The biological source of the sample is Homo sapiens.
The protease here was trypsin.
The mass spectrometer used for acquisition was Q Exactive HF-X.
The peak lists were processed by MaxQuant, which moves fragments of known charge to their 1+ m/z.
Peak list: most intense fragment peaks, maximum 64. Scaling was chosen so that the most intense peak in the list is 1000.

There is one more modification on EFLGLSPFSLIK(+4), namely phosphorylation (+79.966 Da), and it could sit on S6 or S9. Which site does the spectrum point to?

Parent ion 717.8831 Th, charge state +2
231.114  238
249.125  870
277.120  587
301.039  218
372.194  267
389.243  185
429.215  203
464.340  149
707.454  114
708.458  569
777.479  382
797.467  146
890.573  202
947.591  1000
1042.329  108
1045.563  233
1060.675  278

The modification is on S6: EFLGLS(ph)PFSLIK(+4). For y4 at 464.340 and y6 at 708.458, S6 gives a match and placement on S9 gives none.

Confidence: high, 99%
Peak assignments:
- 249.13: a2
- 277.12: b2
- 372.19: b3-H2O
- 389.24: y7-H3PO4(2+)
- 429.22: b4-H2O
- 464.34: y4
- 708.46: y6
- 777.48: y7-H3PO4
- 890.57: y8-H3PO4
- 947.59: y9-H3PO4
- 1045.56: y9
- 1060.68: y10-H3PO4